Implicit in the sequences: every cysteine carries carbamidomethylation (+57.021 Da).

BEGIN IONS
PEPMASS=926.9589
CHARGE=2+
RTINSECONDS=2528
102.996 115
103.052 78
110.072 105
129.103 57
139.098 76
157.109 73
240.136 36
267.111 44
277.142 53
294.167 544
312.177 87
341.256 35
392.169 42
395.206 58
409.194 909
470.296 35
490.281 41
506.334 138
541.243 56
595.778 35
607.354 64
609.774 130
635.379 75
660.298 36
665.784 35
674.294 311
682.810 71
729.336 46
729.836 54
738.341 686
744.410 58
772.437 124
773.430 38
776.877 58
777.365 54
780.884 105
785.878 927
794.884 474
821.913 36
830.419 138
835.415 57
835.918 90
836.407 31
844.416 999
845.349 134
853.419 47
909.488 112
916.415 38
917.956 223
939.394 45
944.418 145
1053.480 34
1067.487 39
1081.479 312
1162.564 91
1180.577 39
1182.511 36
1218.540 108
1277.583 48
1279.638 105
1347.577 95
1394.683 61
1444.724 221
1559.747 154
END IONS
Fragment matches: 506.334: y4 | 635.379: y5 | 772.437: y6 | 909.488: y7 | 1444.724: y12 | 1559.747: y13 | 294.167: b2 | 409.194: b3 | 845.349: b7 | 944.418: b8 | 1081.479: b9 | 541.243: b9(2+) | 1218.540: b10 | 609.774: b10(2+) | 1347.577: b11 | 674.294: b11(2+) | 738.341: b12(2+) | 794.884: b13(2+) | 844.416: b14(2+) | 277.142: b2-17 | 392.169: b3-17 | 665.784: b11-17(2+) | 729.336: b12-18(2+) | 729.836: b12-17(2+) | 785.878: b13-18(2+) | 835.415: b14-18(2+) | 1053.480: a9 | 917.956: p-18(2+) | 267.111: int(HQ(+0.98)) | 341.256: int(KLV) | 395.206: int(HQ(+0.98)K) | 470.296: int(Q(+0.98)KLV) | 110.072: Imm-H | 835.918: b14-18(2+) M+1
Best candidate: RHDSGYEVHHQ(+0.98)KLVF [very high]
PTMs: deamidation on Q11
Theoretical neutral mass: 1851.9016 Da
Matched intensity: 80%
Bonds covered: 10 of 14
Protein: Amyloid-beta precursor protein (APP, P05067)
Residues: 676-690
Protein's organism: Homo sapiens
Residues whose order the peaks leave open: R1-H2, S4-E7

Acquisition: In terms of species, the sample is from Homo sapiens. Sample details: material: prefrontal cortex, sarkosyl-insoluble filament extract; clinical group: FTLD-TDP type C; extract: sarkosyl-insoluble, chymotrypsin digest; fraction: 3. Enzyme: chymotrypsin. Acquisition details: instrument Q Exactive Plus, fragmentation HCD.